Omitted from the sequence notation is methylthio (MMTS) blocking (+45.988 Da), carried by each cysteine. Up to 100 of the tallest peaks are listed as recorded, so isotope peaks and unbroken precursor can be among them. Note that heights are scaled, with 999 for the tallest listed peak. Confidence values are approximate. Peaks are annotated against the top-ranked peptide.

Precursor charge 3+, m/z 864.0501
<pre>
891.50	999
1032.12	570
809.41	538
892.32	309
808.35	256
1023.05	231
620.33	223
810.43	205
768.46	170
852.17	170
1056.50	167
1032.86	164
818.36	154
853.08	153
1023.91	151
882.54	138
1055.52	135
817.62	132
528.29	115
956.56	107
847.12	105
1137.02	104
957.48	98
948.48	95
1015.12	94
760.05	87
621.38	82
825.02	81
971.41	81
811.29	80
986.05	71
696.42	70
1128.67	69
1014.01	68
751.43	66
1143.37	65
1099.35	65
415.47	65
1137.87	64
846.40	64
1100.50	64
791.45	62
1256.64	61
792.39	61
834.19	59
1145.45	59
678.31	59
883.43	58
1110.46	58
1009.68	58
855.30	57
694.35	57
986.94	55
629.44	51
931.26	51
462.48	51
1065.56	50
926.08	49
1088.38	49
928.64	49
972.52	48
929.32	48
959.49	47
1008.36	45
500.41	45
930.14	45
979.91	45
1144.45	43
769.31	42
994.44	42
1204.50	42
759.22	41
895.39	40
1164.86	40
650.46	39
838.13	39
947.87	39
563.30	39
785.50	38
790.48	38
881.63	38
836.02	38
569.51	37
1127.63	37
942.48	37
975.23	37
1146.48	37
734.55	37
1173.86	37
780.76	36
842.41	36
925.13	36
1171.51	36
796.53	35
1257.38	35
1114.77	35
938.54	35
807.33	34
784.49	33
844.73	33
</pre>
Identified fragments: {"563.30": "y5", "620.33": "y6 +G", "751.43": "y7 +M", "808.35": "y8 +G", "971.41": "y9 +Y", "1143.37": "y11 +N[Deamidated]G", "768.46": "y14(2+) +CEN", "817.62": "y15(2+) +V", "891.50": "y16(2+) +F", "947.87": "y17(2+) +I", "1032.12": "y19(2+) +PA", "528.29": "b4", "696.42": "b6 +PA", "809.41": "b7 +I", "956.56": "b8 +F", "1055.52": "b9 +V", "1204.50": "b10 +C", "1023.05": "y19-H2O(2+)", "1137.02": "y21-H2O(2+)", "678.31": "b6-H2O", "938.54": "b8-H2O", "621.38": "y6 isotope", "972.52": "y9 isotope", "1144.45": "y11 isotope"}
Sequence: LWDIPAIFVCENN[Deamidated]GYGMGTSAER (0.90)
Elemental formula: C113H168N28O36S3 | Monoisotopic mass: 2589.1338 Da | Precursor error: -2.1 ppm | Share of listed intensity explained: 45% | Bonds covered: 12 of 22 | Protein match: Pyruvate dehydrogenase E1 component subunit alpha (BEMITA_LOCUS9060, A0A7S5LJX1) | Protein positions: 212-234 | Observed mass: 2589.128 Da

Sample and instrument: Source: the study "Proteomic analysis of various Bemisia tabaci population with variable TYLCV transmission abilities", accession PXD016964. organism=Bemisia tabaci. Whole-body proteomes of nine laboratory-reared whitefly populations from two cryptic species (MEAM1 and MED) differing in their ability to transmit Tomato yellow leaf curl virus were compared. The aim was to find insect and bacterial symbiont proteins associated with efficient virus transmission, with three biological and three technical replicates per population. Conditions of this sample: material: whole adult insects; medium: cotton seedlings. Proteolytic enzyme: trypsin. The mass spectrometer used for acquisition was LTQ Orbitrap Velos. Fragment tolerance: 0.5 m/z.